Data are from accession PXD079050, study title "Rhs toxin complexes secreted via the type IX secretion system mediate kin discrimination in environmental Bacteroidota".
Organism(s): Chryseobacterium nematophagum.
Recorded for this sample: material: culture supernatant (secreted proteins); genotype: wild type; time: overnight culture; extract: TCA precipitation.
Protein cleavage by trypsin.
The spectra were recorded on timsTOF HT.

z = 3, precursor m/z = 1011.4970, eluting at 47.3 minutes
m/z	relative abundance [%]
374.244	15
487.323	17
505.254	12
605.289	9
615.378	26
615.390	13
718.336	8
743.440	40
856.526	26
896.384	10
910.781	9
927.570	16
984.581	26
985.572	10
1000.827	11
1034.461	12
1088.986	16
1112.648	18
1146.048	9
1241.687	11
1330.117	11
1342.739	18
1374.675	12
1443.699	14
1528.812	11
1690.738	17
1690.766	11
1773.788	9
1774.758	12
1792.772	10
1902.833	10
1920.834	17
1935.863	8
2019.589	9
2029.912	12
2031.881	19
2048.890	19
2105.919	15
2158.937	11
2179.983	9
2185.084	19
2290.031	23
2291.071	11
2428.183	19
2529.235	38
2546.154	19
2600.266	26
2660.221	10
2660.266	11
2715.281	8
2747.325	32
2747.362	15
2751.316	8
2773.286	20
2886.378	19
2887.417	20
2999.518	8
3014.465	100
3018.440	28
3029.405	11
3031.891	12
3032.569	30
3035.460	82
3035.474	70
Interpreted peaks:
- y3, 374.244
- y4, 487.323
- y5, 615.378
- y6, 743.440
- y7, 856.526
- y8, 927.570
- y9, 984.581
- y10, 1112.648
- y11, 1241.687
- y12, 1342.739
- y19, 2185.084
- y21, 2428.183
- y22, 2529.235
- y23, 2600.266
- y24, 2747.325
- b6, 605.289
- b9, 1034.461
- b15, 1690.738
- b16^2, 896.384
- b17, 1920.834
- b18, 2048.890
- b19, 2105.919
- b20^2, 1088.986
- b21, 2290.031
- b23, 2546.154
- b24^2, 1330.117
- b25, 2773.286
- b26, 2886.378
- b26^2, 1443.699
- b16-18, 1773.788
- b16-17, 1774.758
- b17-18, 1902.833
- b18-17, 2031.881
- b20-18, 2158.937
Top hit: N[Deamidated]GIFATNEWKNDNGQTEQGALQQLNIK, 0.90
Modifications: deamidation on N1; Precursor error: +1.9 ppm